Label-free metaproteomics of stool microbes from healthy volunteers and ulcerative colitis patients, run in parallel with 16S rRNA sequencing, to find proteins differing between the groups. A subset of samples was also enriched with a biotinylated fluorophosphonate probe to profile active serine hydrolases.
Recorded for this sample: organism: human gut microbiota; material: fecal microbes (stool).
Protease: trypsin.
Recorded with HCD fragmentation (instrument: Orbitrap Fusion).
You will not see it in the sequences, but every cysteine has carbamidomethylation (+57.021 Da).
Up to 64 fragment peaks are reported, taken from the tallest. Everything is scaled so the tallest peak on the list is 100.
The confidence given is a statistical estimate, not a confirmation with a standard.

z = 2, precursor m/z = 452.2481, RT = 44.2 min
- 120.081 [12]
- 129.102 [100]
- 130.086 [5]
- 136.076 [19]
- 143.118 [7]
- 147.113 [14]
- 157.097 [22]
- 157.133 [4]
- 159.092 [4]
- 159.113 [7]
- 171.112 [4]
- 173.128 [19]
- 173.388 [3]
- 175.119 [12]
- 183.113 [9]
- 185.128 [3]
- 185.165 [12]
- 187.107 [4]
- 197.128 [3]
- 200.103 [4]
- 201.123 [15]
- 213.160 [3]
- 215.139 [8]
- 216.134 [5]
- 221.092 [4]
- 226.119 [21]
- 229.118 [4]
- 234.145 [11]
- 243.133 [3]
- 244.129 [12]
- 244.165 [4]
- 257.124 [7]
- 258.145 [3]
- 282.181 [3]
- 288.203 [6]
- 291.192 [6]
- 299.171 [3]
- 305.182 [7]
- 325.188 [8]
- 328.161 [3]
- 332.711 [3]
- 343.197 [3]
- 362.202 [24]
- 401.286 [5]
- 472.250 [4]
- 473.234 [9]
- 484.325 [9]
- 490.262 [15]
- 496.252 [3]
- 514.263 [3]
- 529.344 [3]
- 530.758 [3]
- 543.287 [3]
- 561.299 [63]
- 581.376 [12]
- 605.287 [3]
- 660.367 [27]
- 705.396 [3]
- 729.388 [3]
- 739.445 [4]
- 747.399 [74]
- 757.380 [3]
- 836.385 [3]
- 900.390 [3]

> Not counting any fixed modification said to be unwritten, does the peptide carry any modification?
Yes, the peptide bears carbamylation on the N-terminus.

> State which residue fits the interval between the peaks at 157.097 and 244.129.
The residue mass of serine (S) is 87.032, which matches the gap of 87.032.

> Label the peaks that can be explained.
147.11 y1, 234.15 y2, 305.18 y3, 362.20 y4, 490.26 y5, 561.30 y6, 660.37 y7, 747.40 y8, 157.10 b1, 244.13 b2, 343.20 b3, 757.38 b8, 130.09 y1-17, 472.25 y5-18, 473.23 y5-17, 543.29 y6-18, 729.39 y8-18, 226.12 b2-18, 325.19 b3-18, 129.10 a1, 216.13 a2, 143.12 internal VA-28, 159.11 internal SV-28, 171.11 internal VA, 187.11 internal SV, 200.10 internal AQ, 257.12 internal AQG, 258.15 internal SVA, 299.17 internal VAQ, 328.16 internal AQGA

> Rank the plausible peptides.
1. [Carbamyl]-ISVAQGASK - 85%

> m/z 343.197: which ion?
m/z 343.197 is identified as b3, representing the first 3 residues (ISV), charge 1+.

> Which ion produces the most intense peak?
At m/z 129.102: a1, corresponding to the first residue (I), charge 1+, minus CO.